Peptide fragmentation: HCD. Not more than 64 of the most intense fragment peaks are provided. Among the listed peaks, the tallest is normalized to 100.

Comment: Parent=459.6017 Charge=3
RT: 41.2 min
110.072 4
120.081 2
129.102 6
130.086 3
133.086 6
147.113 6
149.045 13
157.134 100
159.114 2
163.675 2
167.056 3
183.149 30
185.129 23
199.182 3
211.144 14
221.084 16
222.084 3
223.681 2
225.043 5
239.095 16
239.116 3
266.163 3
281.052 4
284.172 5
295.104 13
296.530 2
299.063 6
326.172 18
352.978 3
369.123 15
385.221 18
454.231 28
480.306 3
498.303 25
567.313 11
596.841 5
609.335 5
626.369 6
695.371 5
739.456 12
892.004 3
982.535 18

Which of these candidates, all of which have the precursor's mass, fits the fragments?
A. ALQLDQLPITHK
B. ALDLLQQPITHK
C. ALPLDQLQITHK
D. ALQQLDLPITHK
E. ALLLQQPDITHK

C fits best.

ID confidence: 99%
Assigned peaks:
m/z 157.13: a(2)
m/z 183.15: internal-LP-CO
m/z 454.23: internal-PLDQ
m/z 498.30: y(4)
m/z 185.13: b(2)
m/z 385.22: y(3)
m/z 326.17: internal-PLD
m/z 982.54: y(8)
m/z 211.14: internal-LP
m/z 739.46: y(6)
m/z 567.31: internal-PLDQL
m/z 626.37: y(5)
m/z 147.11: y(1)
m/z 129.10: y(1)-H2O
m/z 596.84: y(10)++
m/z 695.37: internal-PLDQLQ
m/z 284.17: y(2)
m/z 609.34: y(5)-NH3
m/z 110.07: imm. H
m/z 239.12: internal-TH
m/z 130.09: y(1)-NH3
m/z 266.16: y(2)-H2O